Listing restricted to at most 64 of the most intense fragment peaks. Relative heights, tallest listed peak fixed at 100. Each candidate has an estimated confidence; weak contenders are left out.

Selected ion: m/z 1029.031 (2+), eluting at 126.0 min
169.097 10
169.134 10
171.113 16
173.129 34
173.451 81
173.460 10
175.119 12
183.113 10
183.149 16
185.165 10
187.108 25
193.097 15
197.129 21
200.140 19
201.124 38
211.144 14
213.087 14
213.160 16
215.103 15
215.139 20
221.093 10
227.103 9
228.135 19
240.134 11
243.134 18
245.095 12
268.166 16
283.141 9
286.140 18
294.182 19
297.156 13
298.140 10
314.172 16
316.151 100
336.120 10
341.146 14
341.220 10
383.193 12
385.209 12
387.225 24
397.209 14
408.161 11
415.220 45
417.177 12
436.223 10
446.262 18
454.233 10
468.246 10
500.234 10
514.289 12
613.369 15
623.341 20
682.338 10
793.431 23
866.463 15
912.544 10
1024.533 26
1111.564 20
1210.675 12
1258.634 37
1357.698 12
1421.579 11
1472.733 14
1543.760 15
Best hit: SIDVVADVFSGTGSVSEIFK - very high
Modifications: none; Formula: C92H145N21O32; Bond coverage: 12 of 19; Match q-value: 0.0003; Protein match: Site-specific DNA-methyltransferase (adenine-specific) (dam, D5REZ5); Order taken from the database: S1-I2, G11-T12, G13-V15, S16-I18, F19-K20
Interpreted peaks: 294.182 = y2, 623.341 = y5, 866.463 = y8, 1024.533 = y10, 1111.564 = y11, 1258.634 = y12, 1357.698 = y13, 1472.733 = y14, 1543.760 = y15, 201.124 = b2, 316.151 = b3, 415.220 = b4, 514.289 = b5, 183.113 = b2-H2O, 298.140 = b3-H2O, 397.209 = b4-H2O, 682.338 = b7-H2O, 173.129 = a2, 387.225 = a4, 286.140 = internal-VAD, 314.172 = internal-DVV, 385.209 = internal-DVVA

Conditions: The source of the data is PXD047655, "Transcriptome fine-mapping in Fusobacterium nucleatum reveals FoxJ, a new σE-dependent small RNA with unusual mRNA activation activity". This one is from Fusobacterium nucleatum subsp. nucleatum ATCC 23726. Sample details: strain: ATCC 23726; material: cells; genome: NZ_CP028109.1. Enzyme: trypsin. How were the spectra acquired? On Orbitrap Fusion, using HCD.